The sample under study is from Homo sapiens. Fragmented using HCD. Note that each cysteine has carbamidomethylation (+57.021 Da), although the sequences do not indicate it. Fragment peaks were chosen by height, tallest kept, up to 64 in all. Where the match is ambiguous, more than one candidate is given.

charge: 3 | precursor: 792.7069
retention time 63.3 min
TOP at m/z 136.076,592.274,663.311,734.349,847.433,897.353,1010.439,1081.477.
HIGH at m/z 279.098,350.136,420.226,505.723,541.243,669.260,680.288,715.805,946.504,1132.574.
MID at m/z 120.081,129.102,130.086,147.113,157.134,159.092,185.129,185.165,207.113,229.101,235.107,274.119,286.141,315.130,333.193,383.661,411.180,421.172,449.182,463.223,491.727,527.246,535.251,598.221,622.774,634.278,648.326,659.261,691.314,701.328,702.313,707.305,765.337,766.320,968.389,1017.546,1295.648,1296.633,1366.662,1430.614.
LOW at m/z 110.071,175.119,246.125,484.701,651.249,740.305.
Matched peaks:
immonium H	110.071
y1-H2O	129.102
y1-NH3	130.086
immonium Y	136.076
y1	147.113
int. IA-CO	157.134
immonium W	159.092
int. IA	185.129
int. AY-CO	207.113
int. PM	229.101
int. AY	235.107
int. SW-CO	246.125
int. SW	274.119
int. YD	279.098
int. DAV	286.141
int. AAGD	315.130
y2	333.193
int. AYD	350.136
b9++	383.661
y3	420.226
int. AYDA	421.172
b10++	449.182
int. IAYD	463.223
b11++	505.723
y4	535.251
b12++	541.243
y5	592.274
b7	598.221
b13++	622.774
y12++	648.326
b8-H2O	651.249
y6	663.311
b8	669.260
b14++	680.288
int. PMIAYD	691.314
b15++	715.805
y7	734.349
b16++	765.337
b9	766.320
y8	847.433
b10	897.353
y9	946.504
b11	1010.439
y10	1017.546
b12	1081.477
y11	1132.574
y13	1366.662
b15	1430.614
Call: GGSSGHDAPMIAYDAVLAAGDSWK
Match confidence: 99%
Mods: none; Elemental formula: C103H154N28O35S; Explained intensity: 91%; Cleavages seen: 17 of 23; Species: Homo sapiens; Precursor neutral mass: 2375.099 Da